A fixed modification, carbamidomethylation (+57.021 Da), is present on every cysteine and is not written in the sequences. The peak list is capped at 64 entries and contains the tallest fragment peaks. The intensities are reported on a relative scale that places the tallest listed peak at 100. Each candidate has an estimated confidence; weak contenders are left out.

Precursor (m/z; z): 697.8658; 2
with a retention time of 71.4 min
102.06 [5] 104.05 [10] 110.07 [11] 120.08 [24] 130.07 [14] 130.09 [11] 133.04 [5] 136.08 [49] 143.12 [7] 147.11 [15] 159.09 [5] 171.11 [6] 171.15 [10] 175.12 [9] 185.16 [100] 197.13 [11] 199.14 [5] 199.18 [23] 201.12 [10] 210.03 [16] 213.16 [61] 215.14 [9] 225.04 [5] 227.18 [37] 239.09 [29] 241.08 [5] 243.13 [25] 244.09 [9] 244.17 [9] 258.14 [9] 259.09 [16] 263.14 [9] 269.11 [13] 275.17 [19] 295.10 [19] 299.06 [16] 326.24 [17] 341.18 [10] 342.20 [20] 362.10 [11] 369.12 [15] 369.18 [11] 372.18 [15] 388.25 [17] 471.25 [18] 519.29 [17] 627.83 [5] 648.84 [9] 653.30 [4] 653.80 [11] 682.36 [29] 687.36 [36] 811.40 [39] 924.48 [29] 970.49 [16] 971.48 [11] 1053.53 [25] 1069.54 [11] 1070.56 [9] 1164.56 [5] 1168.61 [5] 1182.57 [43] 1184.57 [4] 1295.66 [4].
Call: VLEEIEYMIQK, 99%
Mods: none
Elemental formula: C63H103N13O20S
Calculated mass: 1393.7163 Da
Explained intensity: 55%
Backbone bonds with an ion: 10 of 10
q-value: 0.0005
Protein's organism: Homo sapiens
Stretches of unproven order: none
Marked peaks: a2+ (185.16) | b2+ (213.16) | imm(Y) (136.08) | y9+ (1182.57) | y6+ (811.40) | y5+ (682.36) | y7+ (924.48) | y8+ (1053.53) | internal LE (243.13) | b3+ (342.20) | y2+ (275.17) | b4+ (471.25) | y4+ (519.29) | y3+ (388.25) | internal EE (259.09) | internal LEE (372.18) | y1+ (147.11) | y1-NH3+ (130.09) | imm(M) (104.05) | internal LE-CO (215.14) | y2-NH3+ (258.14) | imm(E) (102.06) | y9-H2O+ (1164.56) | internal EE-H2O (241.08) | y10+ (1295.66)

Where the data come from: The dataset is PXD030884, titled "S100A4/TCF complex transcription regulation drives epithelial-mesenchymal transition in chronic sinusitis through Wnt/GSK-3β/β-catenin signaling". The sample was taken from Homo sapiens. Sample conditions: material: nasal mucosa tissue; clinical group: chronic rhinosinusitis. The peptides come from proteins digested with trypsin. Mass spectrometer: Q Exactive HF. Fragmentation method: HCD.